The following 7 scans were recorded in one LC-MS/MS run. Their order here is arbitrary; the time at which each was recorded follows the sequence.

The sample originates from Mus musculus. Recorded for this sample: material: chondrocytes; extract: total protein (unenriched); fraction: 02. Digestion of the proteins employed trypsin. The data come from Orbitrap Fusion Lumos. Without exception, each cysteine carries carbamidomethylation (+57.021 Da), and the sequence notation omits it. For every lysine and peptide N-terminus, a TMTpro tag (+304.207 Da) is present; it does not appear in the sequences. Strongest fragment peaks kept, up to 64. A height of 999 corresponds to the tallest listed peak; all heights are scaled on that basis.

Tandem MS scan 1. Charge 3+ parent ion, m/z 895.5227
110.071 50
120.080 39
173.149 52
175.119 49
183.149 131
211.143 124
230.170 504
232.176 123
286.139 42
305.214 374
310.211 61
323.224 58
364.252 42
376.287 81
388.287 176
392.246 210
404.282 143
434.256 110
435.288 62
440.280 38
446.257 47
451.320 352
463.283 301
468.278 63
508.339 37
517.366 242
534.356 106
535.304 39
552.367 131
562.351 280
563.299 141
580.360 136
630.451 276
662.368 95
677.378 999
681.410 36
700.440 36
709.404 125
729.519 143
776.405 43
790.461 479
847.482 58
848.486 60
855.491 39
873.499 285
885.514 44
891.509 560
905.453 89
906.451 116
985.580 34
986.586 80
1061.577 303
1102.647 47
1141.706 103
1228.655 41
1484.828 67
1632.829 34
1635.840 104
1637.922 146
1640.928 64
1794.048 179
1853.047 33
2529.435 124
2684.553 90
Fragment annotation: 451.320 y1; 580.360 y2; 709.404 y3; 1141.706 y4; 1794.048 y10; 392.246 b1; 463.283 b2; 562.351 b3; 677.378 b4; 790.461 b5; 891.509 b6; 873.499 b6-H2O; 364.252 a1; 435.288 a2; 534.356 a3; 2684.553 precursor; 183.149 int PI-CO; 211.143 int PI; 286.139 int AVD; 310.211 int PIV; 305.214 cleaved tag
Matches:
1) SAVDLTPIVVEDKEEK (confidence 99%)
Eluted at 91.5 min

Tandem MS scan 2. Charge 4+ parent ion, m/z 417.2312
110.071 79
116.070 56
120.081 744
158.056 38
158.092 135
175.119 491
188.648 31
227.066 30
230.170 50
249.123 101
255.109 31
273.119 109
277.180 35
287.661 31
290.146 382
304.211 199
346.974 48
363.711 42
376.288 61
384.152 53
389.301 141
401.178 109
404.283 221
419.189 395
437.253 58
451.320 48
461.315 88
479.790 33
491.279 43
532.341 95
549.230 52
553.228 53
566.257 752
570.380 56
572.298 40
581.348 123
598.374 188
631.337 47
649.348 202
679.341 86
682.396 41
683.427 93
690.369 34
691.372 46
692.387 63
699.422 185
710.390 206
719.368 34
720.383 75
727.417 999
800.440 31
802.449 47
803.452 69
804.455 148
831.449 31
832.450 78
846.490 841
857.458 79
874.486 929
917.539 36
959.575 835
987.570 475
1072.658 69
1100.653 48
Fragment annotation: 175.119 y1; 290.146 y2; 419.189 y3; 566.257 y4; 679.341 y5; 461.315 b1; 598.374 b2; 727.417 b3; 874.486 b4; 987.570 b5; 1100.653 b6; 158.092 y1-NH3; 273.119 y2-NH3; 401.178 y3-H2O; 549.230 y4-NH3; 581.348 b2-NH3; 710.390 b3-NH3; 857.458 b4-NH3; 570.380 a2; 699.422 a3; 846.490 a4; 959.575 a5; 1072.658 a6; 110.071 H immonium; 120.081 F immonium
Matches:
1) RHEFLIFEDR (confidence 99%)
Eluted at 71.8 min

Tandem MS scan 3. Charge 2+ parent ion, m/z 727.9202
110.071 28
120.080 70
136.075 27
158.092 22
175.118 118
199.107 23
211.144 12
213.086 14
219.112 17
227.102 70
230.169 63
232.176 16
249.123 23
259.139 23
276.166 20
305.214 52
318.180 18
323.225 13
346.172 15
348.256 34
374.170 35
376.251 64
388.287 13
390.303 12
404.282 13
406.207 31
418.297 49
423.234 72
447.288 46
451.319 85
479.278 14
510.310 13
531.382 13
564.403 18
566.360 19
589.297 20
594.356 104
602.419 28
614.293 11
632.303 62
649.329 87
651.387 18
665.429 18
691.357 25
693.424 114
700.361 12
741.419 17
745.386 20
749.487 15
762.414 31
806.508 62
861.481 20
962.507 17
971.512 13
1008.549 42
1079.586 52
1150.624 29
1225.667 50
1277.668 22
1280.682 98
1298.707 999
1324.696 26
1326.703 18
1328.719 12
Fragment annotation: 175.118 y1; 276.166 y2; 423.234 y3; 649.329 y5; 762.414 y6; 861.481 y7; 1008.549 y8; 1079.586 y9; 376.251 b1; 447.288 b2; 594.356 b3; 693.424 b4; 806.508 b5; 158.092 y1-NH3; 259.139 y2-NH3; 406.207 y3-NH3; 632.303 y5-NH3; 745.386 y6-NH3; 348.256 a1; 566.360 a3; 665.429 a4; 318.180 int AFV; 374.170 int PEF; 120.080 F immonium; 305.214 cleaved tag
Matches:
1) AAFVLPEFTR (confidence 99%)
Eluted at 105.2 min

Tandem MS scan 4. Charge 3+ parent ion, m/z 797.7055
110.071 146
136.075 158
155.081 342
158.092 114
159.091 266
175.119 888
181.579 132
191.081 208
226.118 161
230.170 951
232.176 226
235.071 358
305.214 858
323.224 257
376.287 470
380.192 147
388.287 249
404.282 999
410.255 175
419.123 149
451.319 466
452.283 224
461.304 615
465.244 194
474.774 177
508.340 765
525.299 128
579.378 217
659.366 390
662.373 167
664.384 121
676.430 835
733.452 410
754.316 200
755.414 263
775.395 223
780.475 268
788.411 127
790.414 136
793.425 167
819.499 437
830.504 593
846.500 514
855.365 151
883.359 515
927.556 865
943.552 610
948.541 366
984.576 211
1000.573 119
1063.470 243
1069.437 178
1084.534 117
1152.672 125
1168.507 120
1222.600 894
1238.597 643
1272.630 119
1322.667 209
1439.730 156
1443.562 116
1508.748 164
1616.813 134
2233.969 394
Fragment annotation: 175.119 y1; 819.499 y4; 410.255 y4++; 948.541 y5; 474.774 y5++; 1322.667 y8; 1508.748 y9; 465.244 b1; 754.316 b3; 883.359 b4; 1069.437 b5; 1168.507 b6; 1443.562 b8; 158.092 y1-NH3; 855.365 a4; 159.091 W immonium; 305.214 cleaved tag
Matches:
1) CCEEWVCDEPKDR (confidence 99%)
Eluted at 59.8 min

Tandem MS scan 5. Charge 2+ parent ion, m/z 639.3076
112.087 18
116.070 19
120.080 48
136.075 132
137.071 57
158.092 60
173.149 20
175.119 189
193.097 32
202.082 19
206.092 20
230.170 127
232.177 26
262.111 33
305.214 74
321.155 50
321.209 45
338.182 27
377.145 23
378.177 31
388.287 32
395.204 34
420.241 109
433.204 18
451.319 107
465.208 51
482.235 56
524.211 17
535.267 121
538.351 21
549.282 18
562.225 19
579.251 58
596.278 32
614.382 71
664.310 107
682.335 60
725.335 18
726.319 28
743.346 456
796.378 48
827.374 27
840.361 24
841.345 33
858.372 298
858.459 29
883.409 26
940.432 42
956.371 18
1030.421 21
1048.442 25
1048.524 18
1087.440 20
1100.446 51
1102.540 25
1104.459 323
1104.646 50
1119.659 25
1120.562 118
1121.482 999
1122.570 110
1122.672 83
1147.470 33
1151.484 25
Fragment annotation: 175.119 y1; 338.182 y2; 395.204 y3; 482.235 y4; 596.278 y5; 743.346 y6; 858.372 y7; 420.241 b1; 535.267 b2; 682.335 b3; 796.378 b4; 883.409 b5; 940.432 b6; 158.092 y1-NH3; 321.155 y2-NH3; 378.177 y3-NH3; 465.208 y4-NH3; 579.251 y5-NH3; 725.335 y6-H2O; 726.319 y6-NH3; 840.361 y7-H2O; 841.345 y7-NH3; 202.082 int NS; 377.145 int DFN; 112.087 R-NH3 immonium; 120.080 F immonium; 136.075 Y immonium; 305.214 cleaved tag
Matches:
1) DDFNSGYR (confidence 99%)
Eluted at 45.2 min

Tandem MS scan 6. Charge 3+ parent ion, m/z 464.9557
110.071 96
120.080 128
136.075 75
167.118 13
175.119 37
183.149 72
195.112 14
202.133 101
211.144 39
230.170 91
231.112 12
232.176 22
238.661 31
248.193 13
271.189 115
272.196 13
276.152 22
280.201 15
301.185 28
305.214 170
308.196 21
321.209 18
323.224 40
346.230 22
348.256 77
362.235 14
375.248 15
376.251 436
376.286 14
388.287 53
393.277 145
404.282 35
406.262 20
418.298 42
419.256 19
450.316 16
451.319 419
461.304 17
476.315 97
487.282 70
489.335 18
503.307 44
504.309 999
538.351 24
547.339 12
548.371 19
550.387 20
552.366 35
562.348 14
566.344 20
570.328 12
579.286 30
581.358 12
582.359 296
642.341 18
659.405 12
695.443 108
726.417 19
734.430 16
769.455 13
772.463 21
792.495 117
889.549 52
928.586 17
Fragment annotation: 451.319 y1; 582.359 y2; 695.443 y3; 792.495 y4; 889.549 y5; 376.251 b1; 504.309 b2; 487.282 b2-NH3; 348.256 a1; 476.315 a2; 167.118 int PP-CO; 183.149 int PL-CO; 195.112 int PP; 211.144 int PL; 308.196 int PPL; 305.214 cleaved tag
Matches:
1) AQPPLMK (confidence 99%)
Eluted at 68.4 min

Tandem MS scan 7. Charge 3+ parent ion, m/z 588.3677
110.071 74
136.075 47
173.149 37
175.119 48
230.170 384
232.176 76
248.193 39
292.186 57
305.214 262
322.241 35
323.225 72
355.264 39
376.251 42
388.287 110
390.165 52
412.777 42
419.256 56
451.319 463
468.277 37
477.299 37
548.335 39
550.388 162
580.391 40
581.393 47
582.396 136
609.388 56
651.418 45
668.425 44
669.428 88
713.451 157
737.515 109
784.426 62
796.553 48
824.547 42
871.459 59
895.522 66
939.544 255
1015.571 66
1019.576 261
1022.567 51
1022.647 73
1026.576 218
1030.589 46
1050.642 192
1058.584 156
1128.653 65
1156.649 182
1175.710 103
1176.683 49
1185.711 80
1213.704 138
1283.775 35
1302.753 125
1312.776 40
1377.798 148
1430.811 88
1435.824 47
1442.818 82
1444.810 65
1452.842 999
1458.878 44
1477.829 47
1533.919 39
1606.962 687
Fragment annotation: 451.319 y1; 550.388 y2; 713.451 y3; 939.544 y5; 1026.576 y6; 737.515 b1; 824.547 b2; 412.777 b2++; 1050.642 b4; 1213.704 b5; 1312.776 b6; 796.553 a2; 1022.647 a4; 1185.711 a5; 390.165 int PEY; 136.075 Y immonium; 305.214 cleaved tag
Matches:
1) KSPEYVK (confidence 99%)
Eluted at 52.7 min